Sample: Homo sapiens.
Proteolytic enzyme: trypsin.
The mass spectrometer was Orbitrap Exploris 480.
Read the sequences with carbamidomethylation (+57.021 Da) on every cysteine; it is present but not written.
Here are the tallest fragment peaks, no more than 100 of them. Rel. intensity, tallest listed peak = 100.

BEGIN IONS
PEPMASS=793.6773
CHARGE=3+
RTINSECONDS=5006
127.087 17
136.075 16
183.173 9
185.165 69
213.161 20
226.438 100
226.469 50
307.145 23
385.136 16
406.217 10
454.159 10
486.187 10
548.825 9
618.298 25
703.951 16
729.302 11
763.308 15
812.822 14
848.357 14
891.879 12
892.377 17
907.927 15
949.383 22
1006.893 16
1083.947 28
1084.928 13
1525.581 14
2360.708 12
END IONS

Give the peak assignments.
307.145 [y2 +CK], 406.217 [y3 +V], 618.298 [y5 +PD], 1525.581 [y12], 763.308 [y12^2], 812.822 [y13^2 +V], 848.357 [y14^2 +A], 891.879 [y15^2 +S], 949.383 [y16^2 +D], 1006.893 [y17^2 +D], 703.951 [y18^3 +P], 1083.947 [y19^2 +G], 213.161 [b2 +IV], 185.165 [a2], 385.136 [internal-GPDD], 486.187 [internal-PDDSA], 892.377 [y15^2 13C]

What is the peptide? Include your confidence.
IVGPDDSAVDMDECKEPDVCK
Estimated probability: 99%